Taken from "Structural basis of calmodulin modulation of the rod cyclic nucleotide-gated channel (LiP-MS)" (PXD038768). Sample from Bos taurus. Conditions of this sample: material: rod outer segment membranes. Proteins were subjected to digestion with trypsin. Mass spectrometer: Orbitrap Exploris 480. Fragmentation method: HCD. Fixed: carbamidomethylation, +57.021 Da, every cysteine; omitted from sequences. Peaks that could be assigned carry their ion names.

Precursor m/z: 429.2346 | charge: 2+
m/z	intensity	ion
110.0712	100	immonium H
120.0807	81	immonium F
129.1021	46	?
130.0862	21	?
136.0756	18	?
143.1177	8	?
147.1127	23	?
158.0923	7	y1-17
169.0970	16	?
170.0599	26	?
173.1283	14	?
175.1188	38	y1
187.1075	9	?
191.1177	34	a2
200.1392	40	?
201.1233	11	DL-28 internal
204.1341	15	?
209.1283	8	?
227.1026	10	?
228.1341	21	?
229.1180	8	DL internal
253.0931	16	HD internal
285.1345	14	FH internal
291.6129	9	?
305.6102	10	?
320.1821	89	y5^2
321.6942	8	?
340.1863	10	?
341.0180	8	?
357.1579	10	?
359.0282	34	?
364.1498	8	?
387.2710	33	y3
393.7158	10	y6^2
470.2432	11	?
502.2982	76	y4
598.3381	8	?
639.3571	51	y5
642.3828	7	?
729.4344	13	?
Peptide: AFHDLVR (very strong, 99%)
Modified residues: none | Chemical formula: C39H60N12O10 | Precursor error: -1.0 ppm | Bond coverage: 5 of 6 | Protein: MRAS protein (MRAS, A5D7L6) | Location: 167-173 | Organism: Bos taurus | Neutral mass: 856.455 Da